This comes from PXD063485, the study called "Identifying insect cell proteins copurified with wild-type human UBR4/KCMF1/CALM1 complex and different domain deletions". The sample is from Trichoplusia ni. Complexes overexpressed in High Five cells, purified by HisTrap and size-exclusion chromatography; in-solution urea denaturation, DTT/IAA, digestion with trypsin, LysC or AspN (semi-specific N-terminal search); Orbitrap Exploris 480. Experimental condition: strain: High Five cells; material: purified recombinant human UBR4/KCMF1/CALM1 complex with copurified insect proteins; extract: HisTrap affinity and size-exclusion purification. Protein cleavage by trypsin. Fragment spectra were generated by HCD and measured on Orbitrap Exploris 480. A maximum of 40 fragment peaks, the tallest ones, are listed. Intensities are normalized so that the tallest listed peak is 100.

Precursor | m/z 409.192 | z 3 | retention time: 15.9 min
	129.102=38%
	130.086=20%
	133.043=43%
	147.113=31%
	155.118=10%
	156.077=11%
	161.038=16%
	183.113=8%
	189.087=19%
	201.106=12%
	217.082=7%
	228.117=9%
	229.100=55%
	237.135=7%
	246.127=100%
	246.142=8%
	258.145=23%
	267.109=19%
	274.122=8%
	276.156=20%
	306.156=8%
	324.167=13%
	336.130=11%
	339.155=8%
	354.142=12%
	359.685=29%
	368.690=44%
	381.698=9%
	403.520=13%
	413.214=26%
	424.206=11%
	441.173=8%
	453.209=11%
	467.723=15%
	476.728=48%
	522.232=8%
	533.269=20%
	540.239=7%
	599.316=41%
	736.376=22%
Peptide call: C(cam)LSEHSVHEK
Chance of being right: 0.99
Modified residues: carbamidomethylation on C1 | Theoretical neutral mass: 1224.5557 Da | Intensity explained: 81% | Cleavages seen: 7 of 9 | Order taken from the database: S3-E4, S6-V7
Ion assignments:
246.127 → a2
476.728 → y8++
368.690 → y6++
133.043 → a1
599.316 → y5
129.102 → y1-H2O
147.113 → y1
359.685 → y6-H2O++
413.214 → y3
258.145 → y2-H2O
736.376 → y6
533.269 → y9++
276.156 → y2
130.086 → y1-NH3
267.109 → int(EH)
189.087 → int(SE-CO)
467.723 → y8-H2O++
324.167 → int(HSV)
403.520 → precursor-NH3+++
354.142 → int(SEH)
336.130 → int(SEH-H2O)
424.206 → y7-H2O++
453.209 → int(EHSV)
441.173 → int(SEHS)
306.156 → int(HSV-H2O)
274.122 → b2
217.082 → int(SE)
237.135 → int(VH)